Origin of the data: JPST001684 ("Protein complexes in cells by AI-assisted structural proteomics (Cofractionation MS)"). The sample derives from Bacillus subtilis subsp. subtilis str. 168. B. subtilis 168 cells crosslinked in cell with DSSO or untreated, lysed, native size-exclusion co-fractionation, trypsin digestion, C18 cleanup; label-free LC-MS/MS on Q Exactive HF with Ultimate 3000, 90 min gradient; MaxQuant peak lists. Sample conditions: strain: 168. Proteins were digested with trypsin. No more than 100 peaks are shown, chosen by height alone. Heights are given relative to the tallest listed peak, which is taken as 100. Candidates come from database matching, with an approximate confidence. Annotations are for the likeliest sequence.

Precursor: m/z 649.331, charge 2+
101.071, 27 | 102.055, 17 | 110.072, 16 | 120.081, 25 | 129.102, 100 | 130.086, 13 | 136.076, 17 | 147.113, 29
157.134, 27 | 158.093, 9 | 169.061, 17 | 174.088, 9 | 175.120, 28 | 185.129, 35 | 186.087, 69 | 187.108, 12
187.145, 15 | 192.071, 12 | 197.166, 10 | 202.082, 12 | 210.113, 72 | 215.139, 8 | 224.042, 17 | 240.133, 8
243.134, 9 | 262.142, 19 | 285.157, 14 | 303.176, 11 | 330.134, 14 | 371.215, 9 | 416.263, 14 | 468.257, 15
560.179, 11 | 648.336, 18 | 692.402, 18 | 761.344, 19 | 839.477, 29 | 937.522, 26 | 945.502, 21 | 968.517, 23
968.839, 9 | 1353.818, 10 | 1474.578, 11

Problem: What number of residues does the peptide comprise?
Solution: Length: 10 residues.

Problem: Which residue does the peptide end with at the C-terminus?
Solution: The residue is arginine (R).

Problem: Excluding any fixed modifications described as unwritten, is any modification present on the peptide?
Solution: No, nothing to report.

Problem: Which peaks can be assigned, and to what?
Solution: y1 +R = 175.12, y2 +Q = 303.18, y3 +L = 416.26, y5 +YL = 692.40, y6 +F = 839.48, y7 +E = 968.52, b2 +NS = 202.08, b3 +Q = 330.13, y1-NH3 = 158.09, a2 = 174.09, Q immonium = 101.07, E immonium = 102.06, F immonium = 120.08, Y immonium = 136.08

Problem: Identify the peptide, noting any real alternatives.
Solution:
  NSQEFYLLQR, very high